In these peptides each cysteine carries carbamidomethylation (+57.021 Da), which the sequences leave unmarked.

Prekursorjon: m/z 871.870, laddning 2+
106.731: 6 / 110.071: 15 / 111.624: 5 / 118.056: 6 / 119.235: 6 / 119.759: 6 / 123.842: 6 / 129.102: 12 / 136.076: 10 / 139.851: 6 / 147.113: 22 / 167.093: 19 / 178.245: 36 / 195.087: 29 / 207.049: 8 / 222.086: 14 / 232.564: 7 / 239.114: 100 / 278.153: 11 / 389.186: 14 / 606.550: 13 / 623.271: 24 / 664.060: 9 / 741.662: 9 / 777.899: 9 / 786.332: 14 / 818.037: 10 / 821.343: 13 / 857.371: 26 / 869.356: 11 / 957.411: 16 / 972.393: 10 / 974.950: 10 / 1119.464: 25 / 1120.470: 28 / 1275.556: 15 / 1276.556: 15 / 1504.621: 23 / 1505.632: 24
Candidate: THNDGVFDAYTDEMK (99%)
Molecular formula: C74H107N19O28S
Matched intensity: 65%
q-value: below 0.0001
From protein: Formate acetyltransferase (pflB, A0A2D3N9C5)
Protein's organism: Prevotella intermedia
Precursor neutral mass: 1741.725 Da
Order not fixed by the main ion series: N3-D4, G5-V6, T11-E13
Fragment matches:
- 239.114: b(2)
- 1120.470: b(10)
- 857.371: y(7)
- 1119.464: y(9)
- 623.271: y(5)
- 1505.632: y(13) 13C
- 1504.621: y(13)
- 147.113: y(1)
- 957.411: b(9)
- 110.071: H immonium
- 1276.556: y(11) 13C
- 1275.556: y(11)
- 389.186: y(3)-H2O
- 786.332: y(6)
- 821.343: y(14) 2+
- 129.102: y(1)-H2O
- 278.153: y(2)
- 972.393: y(8)
- 136.076: Y immonium

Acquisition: organism=Prevotella intermedia ATCC 25611 = DSM 20706. The sample: strain: ATCC 25611. The digestion used trypsin. Source instrument: Orbitrap Fusion Lumos.